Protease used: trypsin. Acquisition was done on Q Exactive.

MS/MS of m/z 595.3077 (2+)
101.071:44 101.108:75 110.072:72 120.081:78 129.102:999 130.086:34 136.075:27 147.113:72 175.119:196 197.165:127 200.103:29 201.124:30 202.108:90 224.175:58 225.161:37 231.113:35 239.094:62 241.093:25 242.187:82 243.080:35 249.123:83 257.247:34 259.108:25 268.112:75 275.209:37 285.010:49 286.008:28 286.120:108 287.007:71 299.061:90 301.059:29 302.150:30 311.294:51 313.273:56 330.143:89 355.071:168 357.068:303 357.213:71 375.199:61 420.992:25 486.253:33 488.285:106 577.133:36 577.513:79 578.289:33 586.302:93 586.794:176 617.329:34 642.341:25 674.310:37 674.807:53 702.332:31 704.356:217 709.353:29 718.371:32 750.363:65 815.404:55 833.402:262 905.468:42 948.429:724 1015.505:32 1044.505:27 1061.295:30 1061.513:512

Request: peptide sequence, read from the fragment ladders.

Precursor (2+) at m/z 595.3077: neutral mass 1188.601 Da.

y series, reading in from the C-terminus, initial value water plus a proton (19.018):
y1 175.119: +156.101 = R
y3 375.199: +200.080 = a gap consistent with A + E
y4 488.285: +113.086 = L/I
y5 617.329: +129.044 = E
y6 704.356: +87.027 = S
y7 833.402: +129.046 = E
y8 948.429: +115.027 = D
y9 1061.513: +113.084 = L/I
Whole peptide (MH+) minus the last y ion: 128.10 = K

b series | from N-terminus | start H+ (1.007):
b2 242.187: +241.180 = a gap consistent with K + L/I
b3 357.213: +115.026 = D
b4 486.253: +129.040 = E
b6 702.332: +216.079 = a gap consistent with D + T, or E + S
b7 815.404: +113.072 = L/I
MH+ less water exceeds the last b ion by 356.19, corresponding to an unread stretch

From these steps alone: KLDESEL{200.080}R. L = Leu or Ile.

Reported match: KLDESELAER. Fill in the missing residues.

200.080: AE, 200.080 by calculation
The peptide's calculated mass is 1188.599 Da.

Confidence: 0.99
Peak identities:
101.108: a(1)
175.119: y(1)
224.175: b(2)-H2O
225.161: b(2)-NH3
242.187: b(2)
357.213: b(3)
375.199: y(3)
486.253: b(4)
488.285: y(4)
586.302: precursor-H2O²⁺
586.794: precursor-NH3²⁺
617.329: y(5)
702.332: b(6)
704.356: y(6)
815.404: b(7)
833.402: y(7)
948.429: y(8)
1015.505: b(9)
1061.513: y(9)